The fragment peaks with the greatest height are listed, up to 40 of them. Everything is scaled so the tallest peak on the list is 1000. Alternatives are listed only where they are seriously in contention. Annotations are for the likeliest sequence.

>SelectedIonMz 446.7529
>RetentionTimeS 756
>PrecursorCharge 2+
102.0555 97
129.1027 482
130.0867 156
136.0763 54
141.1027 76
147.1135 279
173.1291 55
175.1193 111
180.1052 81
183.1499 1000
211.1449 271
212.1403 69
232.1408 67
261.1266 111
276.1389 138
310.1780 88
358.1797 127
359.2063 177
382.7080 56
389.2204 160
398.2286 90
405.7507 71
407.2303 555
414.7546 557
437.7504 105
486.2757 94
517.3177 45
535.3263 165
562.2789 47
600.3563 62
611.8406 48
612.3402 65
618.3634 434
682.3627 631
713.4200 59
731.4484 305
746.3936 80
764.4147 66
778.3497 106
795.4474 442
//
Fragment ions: 147.1135 y1 +K | 310.1780 y2 +Y | 407.2303 y3 +P | 535.3263 y4 +K | 682.3627 y5 +M[Oxidation] | 795.4474 y6 +I | 398.2286 y6²⁺ | 211.1449 b2 +PI | 358.1797 b3 +M[Oxidation] | 486.2757 b4 +K | 746.3936 b6 +PY | 129.1027 y1-H2O | 130.0867 y1-NH3 | 389.2204 y3-H2O | 517.3177 y4-H2O | 618.3634 y5-CH4SO | 731.4484 y6-CH4SO | 183.1499 a2 | 414.7546 precursor-CH4SO²⁺ | 437.7504 precursor-H2O²⁺ | 261.1266 internal-IM[Oxidation] | 276.1389 internal-M[Oxidation]K | 136.0763 imm Y
Proposed peptide: PIM[Oxidation]KPYK, 0.99
Mods: oxidation on M3; Calculated monoisotopic mass: 891.4888 Da; Error: +2.7 ppm; Backbone bonds with an ion: 6 of 6

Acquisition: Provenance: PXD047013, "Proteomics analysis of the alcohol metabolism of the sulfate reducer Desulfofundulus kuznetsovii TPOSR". Sampled organism(s): Desulfofundulus sp. TPOSR. Recorded for this sample: strain: TPOSR (DSM 110707); genome: GCF_011393055.1; material: cells; treatment: lactate (20 mM) as electron donor; time: mid-exponential phase. Protease used: trypsin. Recorded with HCD fragmentation (instrument: Orbitrap Exploris 480).